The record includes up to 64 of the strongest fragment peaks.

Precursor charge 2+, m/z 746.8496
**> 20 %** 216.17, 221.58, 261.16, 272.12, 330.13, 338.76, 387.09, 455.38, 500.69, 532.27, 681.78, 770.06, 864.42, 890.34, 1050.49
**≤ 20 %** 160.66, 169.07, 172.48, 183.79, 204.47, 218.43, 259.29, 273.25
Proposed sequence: EEAIDAFNAPNSSK
Conf.: 0.90
Mods: none
Chemical formula: C63H97N17O25
Error: +0.3 ppm
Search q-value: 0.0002
Precursor neutral mass: 1491.685 Da
Stretches of unproven order: E1-A3, D5-A6, F7-A9, P10-K14
Fragment ions:
| m/z | ion |
|---|---|
| 330.13 | b3 |
| 532.27 | y5 |
| 864.42 | y8 |
| 1050.49 | y10 |

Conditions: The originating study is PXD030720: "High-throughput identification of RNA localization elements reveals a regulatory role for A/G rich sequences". The sample under study is from Mus musculus. Conditions of this sample: material: RNA pull-down eluate from differentiated neuronal cell lysate; extract: desthiobiotinylated RNA affinity purification. The proteins had been digested by trypsin. The data come from Q Exactive HF. Fragment peaks have been charge-reduced to 1+ wherever their charge could be determined.